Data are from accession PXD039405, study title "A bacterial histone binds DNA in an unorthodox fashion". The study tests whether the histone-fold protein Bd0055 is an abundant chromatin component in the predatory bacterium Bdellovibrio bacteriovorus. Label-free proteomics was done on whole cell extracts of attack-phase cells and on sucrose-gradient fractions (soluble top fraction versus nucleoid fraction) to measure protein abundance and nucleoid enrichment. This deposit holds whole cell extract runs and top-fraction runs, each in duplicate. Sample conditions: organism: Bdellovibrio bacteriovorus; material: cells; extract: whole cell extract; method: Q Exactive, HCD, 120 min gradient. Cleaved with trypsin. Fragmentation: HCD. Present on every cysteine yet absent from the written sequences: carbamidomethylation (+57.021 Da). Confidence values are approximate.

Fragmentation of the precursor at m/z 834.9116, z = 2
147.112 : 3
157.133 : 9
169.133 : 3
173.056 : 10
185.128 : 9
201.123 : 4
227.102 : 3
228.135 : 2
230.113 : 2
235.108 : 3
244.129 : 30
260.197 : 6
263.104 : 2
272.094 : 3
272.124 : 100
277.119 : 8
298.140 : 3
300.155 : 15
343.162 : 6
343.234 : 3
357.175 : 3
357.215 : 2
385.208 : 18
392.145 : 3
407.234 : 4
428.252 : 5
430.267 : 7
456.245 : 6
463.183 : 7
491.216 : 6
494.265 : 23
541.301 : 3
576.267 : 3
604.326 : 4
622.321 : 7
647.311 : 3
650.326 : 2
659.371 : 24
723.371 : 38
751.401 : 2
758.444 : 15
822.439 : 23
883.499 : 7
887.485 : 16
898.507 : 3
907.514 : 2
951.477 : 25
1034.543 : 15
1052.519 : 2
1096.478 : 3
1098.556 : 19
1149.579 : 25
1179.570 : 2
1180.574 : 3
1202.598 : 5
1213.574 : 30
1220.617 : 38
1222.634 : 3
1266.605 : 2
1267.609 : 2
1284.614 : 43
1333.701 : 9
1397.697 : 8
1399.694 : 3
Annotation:
y1 147.112
y2 260.197
y3 407.234
y4 494.265
y5 622.321
y6 723.371
y7 822.439
y8 951.477
y9 1098.556
y10 1213.574
y11 1284.614
y12 1397.697
b2 173.056
b3 272.124
b4 385.208
b5 456.245
y3-CH4SO 343.234
y4-CH4SO 430.267
y6-CH4SO 659.371
y7-CH4SO 758.444
y8-CH4SO 887.485
y10-CH4SO 1149.579
y11-CH4SO 1220.617
y11-H2O 1266.605
y12-CH4SO 1333.701
a3 244.129
a4 357.215
a5 428.252
internal IA-CO 157.133
internal IA 185.128
internal VT 201.123
internal TQ 230.113
internal DF-CO 235.108
internal DF 263.104
internal FE 277.119
internal IAD 300.155
internal DFE 392.145
internal ADFE 463.183
internal DFEV 491.216
y11-H2O iso1 1267.609
Match: DGVIADFEVTQSM[Oxidation]LK
ID confidence: almost certain
Error: +0.6 ppm; Explained intensity: 87%; Backbone bonds with an ion: 13 of 14; Order taken from the database: D1-G2
Apparently also in the isolation window: GHLDNISNNMLLGADNAFTGEIGK (3+, m/z 834.41): y6 604.326, b6 650.326, y7 751.401, b10 1096.478, y12 1179.570